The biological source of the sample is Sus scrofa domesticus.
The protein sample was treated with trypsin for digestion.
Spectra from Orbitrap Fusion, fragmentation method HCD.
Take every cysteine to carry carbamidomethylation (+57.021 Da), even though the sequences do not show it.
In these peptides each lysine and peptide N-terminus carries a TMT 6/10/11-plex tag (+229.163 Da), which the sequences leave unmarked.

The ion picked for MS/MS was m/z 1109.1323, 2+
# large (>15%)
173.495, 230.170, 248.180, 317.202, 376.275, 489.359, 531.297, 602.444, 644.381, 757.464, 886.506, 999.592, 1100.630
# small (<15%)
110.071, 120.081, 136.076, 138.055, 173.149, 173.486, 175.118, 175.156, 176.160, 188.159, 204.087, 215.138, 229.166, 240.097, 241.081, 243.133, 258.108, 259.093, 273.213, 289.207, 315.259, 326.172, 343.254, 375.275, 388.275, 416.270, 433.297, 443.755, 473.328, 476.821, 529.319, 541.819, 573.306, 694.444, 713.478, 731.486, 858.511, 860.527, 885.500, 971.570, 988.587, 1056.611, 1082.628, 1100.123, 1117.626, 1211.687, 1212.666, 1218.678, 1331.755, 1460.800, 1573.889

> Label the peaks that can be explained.
215.14 internal-LT, 230.17 cleaved tag, 240.10 internal-EQ-H2O, 241.08 internal-EE-H2O, 243.13 internal-LE, 258.11 internal-EQ, 259.09 internal-EE, 289.21 a1, 317.20 b1, 376.28 y1, 388.28 a2, 416.27 b2, 489.36 y2, 531.30 b3, 602.44 y3, 644.38 b4, 713.48 y4-H2O, 731.49 y4, 757.46 b5, 858.51 a6, 860.53 y5, 886.51 b6, 988.59 y6, 999.59 b7, 1082.63 b8-H2O, 1100.12 p-H2O 2+, 1100.63 b8, 1117.63 y7, 1218.68 y8, 1331.76 y9, 1460.80 y10, 1573.89 y11

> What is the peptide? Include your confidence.
SVDILELTEQEELLK
Confidence: 0.99
Also possible: none

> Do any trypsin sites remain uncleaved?
None present.

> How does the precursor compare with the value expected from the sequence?
Theoretical m/z 1109.1351; mass error -2.6 ppm.